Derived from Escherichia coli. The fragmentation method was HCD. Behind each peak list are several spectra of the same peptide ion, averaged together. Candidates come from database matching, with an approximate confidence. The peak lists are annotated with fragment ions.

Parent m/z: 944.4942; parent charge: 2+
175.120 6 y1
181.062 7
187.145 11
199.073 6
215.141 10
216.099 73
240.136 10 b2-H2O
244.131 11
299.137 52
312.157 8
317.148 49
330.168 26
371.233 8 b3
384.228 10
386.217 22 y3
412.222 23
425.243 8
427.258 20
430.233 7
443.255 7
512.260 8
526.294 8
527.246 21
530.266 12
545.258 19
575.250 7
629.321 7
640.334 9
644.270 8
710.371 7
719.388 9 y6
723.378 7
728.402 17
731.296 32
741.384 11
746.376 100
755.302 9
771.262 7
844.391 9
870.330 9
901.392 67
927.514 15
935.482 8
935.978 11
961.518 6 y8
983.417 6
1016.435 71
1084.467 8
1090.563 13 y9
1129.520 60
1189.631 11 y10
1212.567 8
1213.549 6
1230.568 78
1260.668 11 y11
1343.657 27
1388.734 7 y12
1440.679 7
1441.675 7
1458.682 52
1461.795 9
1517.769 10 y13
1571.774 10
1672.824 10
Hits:
* EKIEQAVEELGYIPNR: 0.90
PTMs: none; Formula: C83H134N22O28; Calculated monoisotopic mass: 1886.9738 Da; Matched intensity: 9%; Bond coverage: 9 of 15